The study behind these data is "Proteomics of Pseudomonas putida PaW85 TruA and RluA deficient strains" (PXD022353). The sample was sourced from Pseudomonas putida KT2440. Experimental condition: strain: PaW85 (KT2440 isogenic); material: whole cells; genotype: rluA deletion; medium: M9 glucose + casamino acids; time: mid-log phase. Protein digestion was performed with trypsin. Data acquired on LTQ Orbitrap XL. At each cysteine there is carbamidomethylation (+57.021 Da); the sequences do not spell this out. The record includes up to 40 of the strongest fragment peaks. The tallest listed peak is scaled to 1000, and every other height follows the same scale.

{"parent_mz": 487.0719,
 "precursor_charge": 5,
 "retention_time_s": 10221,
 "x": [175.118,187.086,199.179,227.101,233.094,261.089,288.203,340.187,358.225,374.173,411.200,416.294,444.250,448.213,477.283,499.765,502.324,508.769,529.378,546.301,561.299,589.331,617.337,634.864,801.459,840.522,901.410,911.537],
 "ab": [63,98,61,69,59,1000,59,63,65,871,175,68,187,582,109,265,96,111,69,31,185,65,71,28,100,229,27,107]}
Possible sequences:
  LRFEALAKPELFEGDADLKIR (confident, 99%)
Mods: none
Elemental formula: C111H179N29O32
Calculated mass: 2430.3271 Da
Error: -1.6 ppm
Stretches of unproven order: L1-E4, L6-A7, K8-L11, G14-D15, A16-D17
Fragment assignments: y1 175.118 | y2 288.203 | int. PEL 340.187 | y6^2+ 358.225 | y3 416.294 | y8^2+ 444.250 | y9-H2O^2+ 499.765 | y9^2+ 508.769 | y4 529.378 | b4 546.301 | b5 617.337 | b11^2+ 634.864 | b7 801.459 | b8-H2O 911.537